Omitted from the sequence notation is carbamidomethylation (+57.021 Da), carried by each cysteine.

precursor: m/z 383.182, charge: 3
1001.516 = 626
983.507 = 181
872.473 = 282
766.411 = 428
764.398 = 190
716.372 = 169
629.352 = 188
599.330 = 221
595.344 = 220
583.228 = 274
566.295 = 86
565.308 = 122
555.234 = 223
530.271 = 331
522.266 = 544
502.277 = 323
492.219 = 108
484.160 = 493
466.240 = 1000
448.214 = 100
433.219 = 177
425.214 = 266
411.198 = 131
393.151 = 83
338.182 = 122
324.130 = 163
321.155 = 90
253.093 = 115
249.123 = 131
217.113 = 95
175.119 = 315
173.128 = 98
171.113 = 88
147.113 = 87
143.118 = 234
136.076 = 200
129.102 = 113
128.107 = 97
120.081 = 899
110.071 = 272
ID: DHACVVGAYR [very high, 99%]
Monoisotopic mass: 1146.5240 Da | Matched intensity: 34% | Bond coverage: 7 of 9 | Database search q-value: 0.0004 | Neutral mass: 1146.524 Da
Assignments: y1 (175.119), y2 (338.182), y4 (466.240), y5 (565.308), b2 (253.093), b3 (324.130), b4 (484.160), b5 (583.228), y2-17 (321.155), a5 (555.234), H immonium (110.071), Y immonium (136.076)

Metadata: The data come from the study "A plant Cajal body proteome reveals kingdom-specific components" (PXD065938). The origin of the sample is Nicotiana benthamiana. Formaldehyde-fixed leaves; FANS then FAPS of CoilinA-GFP particles, ultracentrifugation; or TurboID biotin labelling with streptavidin enrichment. SDS-PAGE in-gel digestion, C18 StageTips; nanoLC-MS/MS on Exploris 480 (top20 HCD) or Q Exactive HF (top7). The sample: material: leaf nuclear fractions and isolated Cajal bodies; extract: fluorescence-activated sorted nuclei and particles, crosslink reversed; method: label-free, Orbitrap Exploris 480, top20 HCD; pooled peak list. Digested with trypsin. These are deconvoluted peaks, so an ion of higher charge, the precursor included, can appear at its 1+ m/z.